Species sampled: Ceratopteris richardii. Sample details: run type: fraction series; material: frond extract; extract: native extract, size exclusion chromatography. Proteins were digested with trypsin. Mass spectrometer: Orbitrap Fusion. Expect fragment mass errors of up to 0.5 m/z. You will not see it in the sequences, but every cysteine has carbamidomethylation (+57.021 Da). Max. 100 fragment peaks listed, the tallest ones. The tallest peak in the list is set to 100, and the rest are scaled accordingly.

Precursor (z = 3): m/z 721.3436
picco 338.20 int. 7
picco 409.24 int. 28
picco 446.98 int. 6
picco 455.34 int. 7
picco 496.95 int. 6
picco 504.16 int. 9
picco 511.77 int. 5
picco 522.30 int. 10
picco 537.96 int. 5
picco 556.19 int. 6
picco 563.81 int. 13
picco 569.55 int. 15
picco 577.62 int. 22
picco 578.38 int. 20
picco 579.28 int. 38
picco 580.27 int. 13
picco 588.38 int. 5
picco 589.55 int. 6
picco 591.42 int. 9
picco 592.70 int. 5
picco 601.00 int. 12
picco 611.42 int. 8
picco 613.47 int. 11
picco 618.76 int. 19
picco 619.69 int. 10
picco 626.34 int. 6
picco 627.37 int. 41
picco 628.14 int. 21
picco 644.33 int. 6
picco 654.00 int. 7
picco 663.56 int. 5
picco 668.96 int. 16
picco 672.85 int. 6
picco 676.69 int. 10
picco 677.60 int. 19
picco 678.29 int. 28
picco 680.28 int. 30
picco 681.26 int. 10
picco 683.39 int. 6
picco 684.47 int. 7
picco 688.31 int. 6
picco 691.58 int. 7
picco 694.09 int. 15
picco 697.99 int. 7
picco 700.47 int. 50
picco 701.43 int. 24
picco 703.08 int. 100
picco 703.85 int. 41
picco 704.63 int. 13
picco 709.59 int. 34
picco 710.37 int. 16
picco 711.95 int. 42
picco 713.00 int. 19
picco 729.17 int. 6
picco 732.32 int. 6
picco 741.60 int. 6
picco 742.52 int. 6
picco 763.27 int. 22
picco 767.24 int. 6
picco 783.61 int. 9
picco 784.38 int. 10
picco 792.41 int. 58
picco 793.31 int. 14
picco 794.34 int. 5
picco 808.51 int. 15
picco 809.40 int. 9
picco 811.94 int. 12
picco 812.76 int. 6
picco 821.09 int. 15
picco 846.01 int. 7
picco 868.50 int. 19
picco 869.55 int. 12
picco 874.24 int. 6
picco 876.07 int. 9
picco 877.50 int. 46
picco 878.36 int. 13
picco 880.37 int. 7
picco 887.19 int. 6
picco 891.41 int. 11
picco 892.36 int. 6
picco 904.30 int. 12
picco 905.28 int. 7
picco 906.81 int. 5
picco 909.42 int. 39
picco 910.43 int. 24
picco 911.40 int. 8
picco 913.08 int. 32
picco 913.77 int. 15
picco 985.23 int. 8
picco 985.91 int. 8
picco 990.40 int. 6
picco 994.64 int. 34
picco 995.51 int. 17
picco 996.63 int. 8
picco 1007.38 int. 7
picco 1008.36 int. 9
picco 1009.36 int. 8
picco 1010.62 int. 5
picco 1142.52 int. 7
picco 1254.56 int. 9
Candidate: NHYSNFPM[+15.9949]FVTQTGIAYR, 0.99
Formula: C98H140N26O28S | Matched intensity: 44% | Protein: Beta-glucosidase (KP509_04G111300, A0A8T2V0L3) | Protein positions: 436-453 | Precursor neutral mass: 2161.009 Da
Identified fragments: 792.41 b13 2+ | 700.47 y12 2+ | 877.50 b15 2+ | 627.37 b10 2+ | 909.42 y8 | 579.28 y5 | 994.64 b17 2+ | 913.08 b16 2+ | 680.28 y6 | 678.29 b11 2+ | 409.24 y3 | 910.43 y8 isotope | 577.62 b9 2+ | 763.27 b6 | 868.50 b15-H2O 2+ | 668.96 b11-H2O 2+ | 821.09 b14 2+ | 808.51 y7 | 580.27 y5 isotope | 811.94 b14-H2O 2+ | 891.41 y8-H2O | 522.30 y4 | 681.26 y6 isotope | 809.40 y7 isotope | 504.16 b8 2+ or y4-H2O | 338.20 y2 | 1007.38 b8 | 455.34 y8 2+ | 892.36 y8-H2O isotope